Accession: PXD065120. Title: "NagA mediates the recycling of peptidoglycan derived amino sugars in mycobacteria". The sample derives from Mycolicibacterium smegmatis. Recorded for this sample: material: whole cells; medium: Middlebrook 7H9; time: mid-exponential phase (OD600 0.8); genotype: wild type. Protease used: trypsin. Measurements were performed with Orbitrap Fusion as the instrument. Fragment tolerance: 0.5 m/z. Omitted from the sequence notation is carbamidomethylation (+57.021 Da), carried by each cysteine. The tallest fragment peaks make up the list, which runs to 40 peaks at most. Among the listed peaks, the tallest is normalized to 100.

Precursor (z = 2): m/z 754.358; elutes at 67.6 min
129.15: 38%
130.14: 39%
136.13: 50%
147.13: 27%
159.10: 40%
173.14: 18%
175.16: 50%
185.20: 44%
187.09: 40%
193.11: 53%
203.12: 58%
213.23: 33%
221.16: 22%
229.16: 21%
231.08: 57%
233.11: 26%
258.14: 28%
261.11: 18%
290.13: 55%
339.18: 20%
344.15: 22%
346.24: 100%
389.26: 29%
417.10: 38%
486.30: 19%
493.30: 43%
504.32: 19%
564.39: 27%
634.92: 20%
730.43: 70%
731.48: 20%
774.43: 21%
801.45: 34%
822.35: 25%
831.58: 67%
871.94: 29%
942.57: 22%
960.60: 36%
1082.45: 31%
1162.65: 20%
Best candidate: TEDAMEGPLAFAQK [99%]
Explained intensity: 48%; Backbone bonds with an ion: 10 of 13; Measured neutral mass: 1506.701 Da; Order taken from the database: T1-E2, P8-L9, A12-Q13
Ions assigned:
| m/z | ion |
|---|---|
| 129.15 | y1-H2O |
| 130.14 | y1-NH3 |
| 147.13 | y1 |
| 203.12 | a2 |
| 213.23 | b2-H2O |
| 231.08 | b2 |
| 258.14 | y2-NH3 |
| 346.24 | y3 |
| 389.26 | a4 |
| 417.10 | b4 |
| 493.30 | y4 |
| 564.39 | y5 |
| 774.43 | y7 |
| 831.58 | y8 |
| 942.57 | y9-H2O |
| 960.60 | y9 |
| 1162.65 | y11 |